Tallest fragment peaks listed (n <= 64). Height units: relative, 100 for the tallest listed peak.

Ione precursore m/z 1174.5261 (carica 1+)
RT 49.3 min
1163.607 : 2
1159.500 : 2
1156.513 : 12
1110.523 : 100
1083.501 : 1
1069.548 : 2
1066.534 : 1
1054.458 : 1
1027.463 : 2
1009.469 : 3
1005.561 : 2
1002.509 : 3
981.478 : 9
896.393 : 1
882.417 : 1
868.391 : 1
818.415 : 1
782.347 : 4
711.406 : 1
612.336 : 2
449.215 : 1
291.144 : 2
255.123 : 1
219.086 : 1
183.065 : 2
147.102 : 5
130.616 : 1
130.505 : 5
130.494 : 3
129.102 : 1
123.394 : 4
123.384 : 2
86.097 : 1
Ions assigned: prec-64 (1110.523); prec-18 (1156.513); a(8) (981.478); b(6) (782.347); b(8) (1009.469); y(7) (882.417); y(7)-64 (818.415); b(3) (449.215); b(7) (896.393); a(7) (868.391); Imm-L/I (86.097)
Top candidate: YERGFENIM[Oxidation] 90%
Molecular formula: C51H75N13O17S; Calculated monoisotopic mass: 1173.5125 Da; Matched intensity: 74%; Cleavages seen: 5 of 8; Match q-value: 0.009; Species: Homo sapiens

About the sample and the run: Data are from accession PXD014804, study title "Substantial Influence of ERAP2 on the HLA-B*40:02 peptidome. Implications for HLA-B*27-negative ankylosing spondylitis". The sample comes from Homo sapiens. Sample details: strain: HMy2.C1R transfected with HLA-B*40:02; material: B lymphoblastoid cells; extract: HLA class I-bound peptides (W6/32 immunoaffinity, acid elution). The experiment did not involve protease digestion of the sample. Tandem mass spectra were obtained on Q Exactive by means of HCD fragmentation.